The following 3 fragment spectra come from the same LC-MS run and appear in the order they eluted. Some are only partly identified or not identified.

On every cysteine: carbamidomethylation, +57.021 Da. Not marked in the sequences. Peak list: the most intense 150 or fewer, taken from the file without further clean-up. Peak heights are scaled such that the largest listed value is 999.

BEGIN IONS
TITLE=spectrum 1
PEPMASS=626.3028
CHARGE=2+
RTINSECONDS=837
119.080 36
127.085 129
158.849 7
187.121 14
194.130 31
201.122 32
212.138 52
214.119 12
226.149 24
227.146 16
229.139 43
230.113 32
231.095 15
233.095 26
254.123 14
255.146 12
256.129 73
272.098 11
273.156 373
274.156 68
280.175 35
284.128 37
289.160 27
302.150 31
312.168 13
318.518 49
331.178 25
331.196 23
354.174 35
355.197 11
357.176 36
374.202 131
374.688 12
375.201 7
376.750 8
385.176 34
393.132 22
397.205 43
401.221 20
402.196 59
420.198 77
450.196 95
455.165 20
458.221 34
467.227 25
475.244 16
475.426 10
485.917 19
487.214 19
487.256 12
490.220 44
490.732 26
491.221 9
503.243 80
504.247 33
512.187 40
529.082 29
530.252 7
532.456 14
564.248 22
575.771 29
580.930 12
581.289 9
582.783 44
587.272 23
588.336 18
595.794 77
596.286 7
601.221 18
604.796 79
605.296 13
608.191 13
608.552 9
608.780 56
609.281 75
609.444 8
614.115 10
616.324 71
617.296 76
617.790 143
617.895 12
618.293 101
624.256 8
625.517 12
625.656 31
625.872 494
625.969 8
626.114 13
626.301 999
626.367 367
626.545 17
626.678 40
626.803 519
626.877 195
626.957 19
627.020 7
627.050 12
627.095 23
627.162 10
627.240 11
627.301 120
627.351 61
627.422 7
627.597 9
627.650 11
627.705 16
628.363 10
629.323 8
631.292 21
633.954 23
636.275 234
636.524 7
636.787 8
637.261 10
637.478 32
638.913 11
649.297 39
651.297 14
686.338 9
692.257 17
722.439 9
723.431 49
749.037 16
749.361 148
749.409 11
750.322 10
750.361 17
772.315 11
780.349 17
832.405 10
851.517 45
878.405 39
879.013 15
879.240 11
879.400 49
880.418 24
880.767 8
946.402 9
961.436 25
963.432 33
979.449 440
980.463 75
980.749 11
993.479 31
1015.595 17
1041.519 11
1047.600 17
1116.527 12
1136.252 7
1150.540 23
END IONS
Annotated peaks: 201.122 [internal IS]; 231.095 [internal TE]; 255.146 [b(2)-H2O]; 256.129 [b(2)-NH3]; 273.156 [b(2)]; 274.156 [b(2) M+1]; 289.160 [y(2)]; 357.176 [b(3)-NH3]; 374.202 [b(3)]; 375.201 [b(3) M+1]; 402.196 [internal K(carb)TE]; 420.198 [y(3)]; 490.220 [y(8)^2]; 503.243 [b(4)]; 504.247 [b(4) M+1]; 575.771 [y(9)^2]; 588.336 [a(5)]; 616.324 [b(5)]; 617.296 [p-H2O^2]; 617.790 [p-NH3^2]; 618.293 [p-NH3^2 M+1]; 626.301 [p^2]; 636.275 [y(5)]; 686.338 [b(6)-NH3]; 749.361 [y(6)]; 750.361 [y(6) M+1]; 832.405 [b(7)]; 878.405 [y(7)]; 946.402 [b(8)-NH3]; 961.436 [y(8)-H2O]; 963.432 [b(8)]; 979.449 [y(8)]; 1150.540 [y(9)]
ID: TK(carb)TEISEMNR
Certainty: fair
Alternatives: (carb)-TKTEISEMNR (speculative)
The peaks do not settle the modification site.

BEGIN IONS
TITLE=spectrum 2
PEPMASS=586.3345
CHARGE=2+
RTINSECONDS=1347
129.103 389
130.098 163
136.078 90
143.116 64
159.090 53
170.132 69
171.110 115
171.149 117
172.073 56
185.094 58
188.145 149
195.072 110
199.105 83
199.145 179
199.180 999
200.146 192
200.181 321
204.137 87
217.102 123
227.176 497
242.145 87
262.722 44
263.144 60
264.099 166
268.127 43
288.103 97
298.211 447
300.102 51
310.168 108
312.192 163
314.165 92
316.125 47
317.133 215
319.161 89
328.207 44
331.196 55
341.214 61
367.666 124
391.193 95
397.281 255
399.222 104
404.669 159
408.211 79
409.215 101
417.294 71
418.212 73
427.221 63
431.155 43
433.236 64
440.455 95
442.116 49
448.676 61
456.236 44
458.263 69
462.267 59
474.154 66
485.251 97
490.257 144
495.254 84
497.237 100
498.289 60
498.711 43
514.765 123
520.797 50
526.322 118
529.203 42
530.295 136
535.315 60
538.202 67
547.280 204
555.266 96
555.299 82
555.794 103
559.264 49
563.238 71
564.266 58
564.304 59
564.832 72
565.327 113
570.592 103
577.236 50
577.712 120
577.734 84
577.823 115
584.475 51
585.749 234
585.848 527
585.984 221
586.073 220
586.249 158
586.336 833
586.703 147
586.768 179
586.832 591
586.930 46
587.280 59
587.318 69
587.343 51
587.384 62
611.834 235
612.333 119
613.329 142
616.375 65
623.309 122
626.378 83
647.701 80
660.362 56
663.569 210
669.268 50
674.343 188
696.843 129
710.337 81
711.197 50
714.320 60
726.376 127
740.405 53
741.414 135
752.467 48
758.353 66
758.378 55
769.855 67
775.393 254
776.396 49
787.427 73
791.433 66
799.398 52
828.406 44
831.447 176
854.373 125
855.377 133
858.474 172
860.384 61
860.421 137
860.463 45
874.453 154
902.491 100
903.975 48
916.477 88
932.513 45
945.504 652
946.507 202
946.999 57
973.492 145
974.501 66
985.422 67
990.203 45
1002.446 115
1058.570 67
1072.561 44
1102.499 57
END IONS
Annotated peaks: 129.103 [y(1)-H2O]; 199.180 [a(2)]; 200.181 [a(2) M+1]; 227.176 [b(2)]; 298.211 [b(3)]; 397.281 [b(4)]; 399.222 [internal IAVD]; 433.236 [y(3)]; 520.797 [y(9)-H2O^2]; 547.280 [y(4)]; 577.823 [p-NH3^2]; 586.336 [p^2]; 586.832 [p^2 M+1]; 660.362 [y(5)]; 758.353 [y(6)-NH3]; 775.393 [y(6)]; 776.396 [y(6) M+1]; 874.453 [y(7)]; 945.504 [y(8)]; 946.507 [y(8) M+1]; 1058.570 [y(9)]
ID: IIAVDINK(carb)DK
Certainty: good
Alternatives: IIAVDINKDK(carb) (speculative)
The peaks do not settle the modification site.
Mass error: -5.4 ppm
Bonds covered: 7 of 9

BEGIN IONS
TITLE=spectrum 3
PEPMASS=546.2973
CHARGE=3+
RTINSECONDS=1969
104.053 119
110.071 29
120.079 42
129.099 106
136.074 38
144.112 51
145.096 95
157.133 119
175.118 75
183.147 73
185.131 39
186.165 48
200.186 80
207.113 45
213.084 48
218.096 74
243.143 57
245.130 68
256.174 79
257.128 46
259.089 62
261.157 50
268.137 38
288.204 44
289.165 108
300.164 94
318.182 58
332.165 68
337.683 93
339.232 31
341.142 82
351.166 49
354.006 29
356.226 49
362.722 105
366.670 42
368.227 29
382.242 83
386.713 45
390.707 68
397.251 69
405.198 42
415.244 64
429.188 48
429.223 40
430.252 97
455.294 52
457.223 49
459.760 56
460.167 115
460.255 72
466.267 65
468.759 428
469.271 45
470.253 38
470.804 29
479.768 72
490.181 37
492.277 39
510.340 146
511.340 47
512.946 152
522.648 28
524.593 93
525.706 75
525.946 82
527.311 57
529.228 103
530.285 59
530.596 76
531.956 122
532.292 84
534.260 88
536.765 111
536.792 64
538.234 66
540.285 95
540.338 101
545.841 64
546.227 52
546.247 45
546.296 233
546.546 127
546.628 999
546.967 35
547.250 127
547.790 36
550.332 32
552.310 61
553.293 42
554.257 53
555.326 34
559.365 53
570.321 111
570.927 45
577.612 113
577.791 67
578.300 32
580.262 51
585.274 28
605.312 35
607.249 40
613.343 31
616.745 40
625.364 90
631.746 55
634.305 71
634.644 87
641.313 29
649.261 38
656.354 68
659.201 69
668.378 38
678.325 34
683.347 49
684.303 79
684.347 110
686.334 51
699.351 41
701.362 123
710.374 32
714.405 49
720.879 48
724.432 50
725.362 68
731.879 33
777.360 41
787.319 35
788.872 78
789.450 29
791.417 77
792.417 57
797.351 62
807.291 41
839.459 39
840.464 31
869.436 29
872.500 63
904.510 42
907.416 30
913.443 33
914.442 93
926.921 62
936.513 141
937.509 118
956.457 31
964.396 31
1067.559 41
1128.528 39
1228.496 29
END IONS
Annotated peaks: 104.053 [M immonium]; 110.071 [H immonium]; 332.165 [internal ISM]; 362.722 [y(6)^2]; 390.707 [b(7)-H2O^2]; 397.251 [y(3)]; 457.223 [b(8)^2]; 459.760 [y(8)-H2O^2]; 460.255 [internal KISM]; 466.267 [b(4)-NH3]; 468.759 [y(8)^2]; 510.340 [y(4)]; 511.340 [y(4) M+1]; 540.285 [p-H2O^3]; 546.296 [p^3]; 552.310 [b(5)-H2O]; 553.293 [b(5)-NH3]; 570.321 [b(5)]; 577.791 [y(10)^2]; 625.364 [y(5)]; 683.347 [b(6)-H2O]; 701.362 [b(6)]; 724.432 [y(6)]; 839.459 [y(7)]; 840.464 [y(7) M+1]; 913.443 [b(8)]; 936.513 [y(8)]; 937.509 [y(8) M+1]; 1067.559 [y(9)]
ID: (carb)-TPKISMPDVDLHLK
Certainty: good
Mass error: +2.8 ppm
Bonds covered: 8 of 13

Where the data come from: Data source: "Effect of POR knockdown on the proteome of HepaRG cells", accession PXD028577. Species: Homo sapiens. Proteomic effects of CRISPR/Cas9-mediated POR knockdown in the human hepatic cell line HepaRG were studied. Two independent POR knockdown lines were compared with a vector control line using label-free LC-MS/MS, with three biological replicates each. Recorded for this sample: strain: HepaRG; material: differentiated HepaRG cells. The proteins were cleaved with trypsin. Instrument used: 6550 iFunnel Q-TOF LC/MS.